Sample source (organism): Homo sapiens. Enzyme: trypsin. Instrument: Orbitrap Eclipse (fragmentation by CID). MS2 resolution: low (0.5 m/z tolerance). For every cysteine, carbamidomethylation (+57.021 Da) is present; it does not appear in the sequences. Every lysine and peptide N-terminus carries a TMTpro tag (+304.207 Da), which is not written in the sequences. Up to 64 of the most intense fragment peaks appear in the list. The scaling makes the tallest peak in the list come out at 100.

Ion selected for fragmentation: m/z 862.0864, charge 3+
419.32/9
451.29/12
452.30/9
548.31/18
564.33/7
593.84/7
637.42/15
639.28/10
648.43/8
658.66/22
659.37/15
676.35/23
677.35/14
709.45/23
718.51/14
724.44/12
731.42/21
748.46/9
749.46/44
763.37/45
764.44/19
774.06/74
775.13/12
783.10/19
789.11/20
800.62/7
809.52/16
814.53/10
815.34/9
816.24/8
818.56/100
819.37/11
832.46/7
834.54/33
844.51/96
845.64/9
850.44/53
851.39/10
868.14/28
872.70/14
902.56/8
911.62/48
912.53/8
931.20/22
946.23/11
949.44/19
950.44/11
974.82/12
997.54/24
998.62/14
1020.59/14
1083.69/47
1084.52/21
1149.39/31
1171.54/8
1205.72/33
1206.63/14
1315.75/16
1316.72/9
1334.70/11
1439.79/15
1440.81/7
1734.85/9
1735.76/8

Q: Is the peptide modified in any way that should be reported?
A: None.

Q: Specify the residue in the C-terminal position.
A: It is arginine (R).

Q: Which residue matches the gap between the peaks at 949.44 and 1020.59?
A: Gap: 71.15 | Match: alanine (A) | Residue mass: 71.04

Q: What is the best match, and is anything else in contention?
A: FSEDTLSSYTEAVSSQEMLR - confident

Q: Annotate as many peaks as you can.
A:
  419.32 y3
  548.31 y4
  676.35 y5
  709.45 b10-H2O^2+
  718.51 b10^2+
  763.37 y6
  764.44 y6 iso1
  774.06 b11-H2O^2+
  783.10 b11^2+
  809.52 b12-H2O^2+
  818.56 b12^2+
  832.46 y7-H2O
  850.44 y7
  851.39 y7 iso1
  868.14 b13^2+
  902.56 b14-H2O^2+
  911.62 b14^2+
  949.44 y8
  950.44 y8 iso1
  997.54 b6
  998.62 b6 iso1
  1020.59 y9
  1083.69 b17^2+
  1149.39 b18^2+ or y10
  1171.54 b8
  1205.72 b19^2+
  1334.70 b9
  1734.85 b13
  1735.76 b13 iso1

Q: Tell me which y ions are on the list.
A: y3, y4, y5, y6, y7, y8 and y9.

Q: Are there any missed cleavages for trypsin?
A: Missed sites: 0.